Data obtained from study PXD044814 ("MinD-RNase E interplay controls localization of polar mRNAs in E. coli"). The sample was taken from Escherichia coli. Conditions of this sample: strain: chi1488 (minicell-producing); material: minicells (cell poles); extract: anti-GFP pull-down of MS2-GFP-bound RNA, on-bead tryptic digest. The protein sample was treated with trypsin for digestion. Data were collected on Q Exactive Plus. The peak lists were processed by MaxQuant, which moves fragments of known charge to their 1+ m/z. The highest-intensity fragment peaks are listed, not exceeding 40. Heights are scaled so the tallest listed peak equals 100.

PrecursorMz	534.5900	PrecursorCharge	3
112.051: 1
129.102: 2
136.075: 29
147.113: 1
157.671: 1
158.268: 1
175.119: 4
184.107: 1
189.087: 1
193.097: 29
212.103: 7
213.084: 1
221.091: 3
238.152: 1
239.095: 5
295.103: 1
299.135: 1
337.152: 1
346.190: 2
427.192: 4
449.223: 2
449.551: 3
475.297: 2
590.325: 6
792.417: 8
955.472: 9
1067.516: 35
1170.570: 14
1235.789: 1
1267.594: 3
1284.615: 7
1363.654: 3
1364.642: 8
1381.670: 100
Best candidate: GYPNSQYTTDATKR
Confidence: very high, 99%
Mods: none; Chemical formula: C68H104N20O25; Bond coverage: 9 of 13; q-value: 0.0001; Taxon: Escherichia coli; Precursor neutral mass: 1600.748 Da
Assignments: immonium Y 136.08, y1 175.12, internal PN-CO 184.11, a2 193.10, internal PN 212.10, b2 221.09, y4++ 238.15, internal PNS 299.14, y6++ 346.19, internal PNSQ 427.19, y4 475.30, y5 590.33, y7 792.42, y8 955.47, y10 1170.57, y11-NH3 1267.59, y11 1284.62, y12-H2O 1363.65, y12-NH3 1364.64, y12 1381.67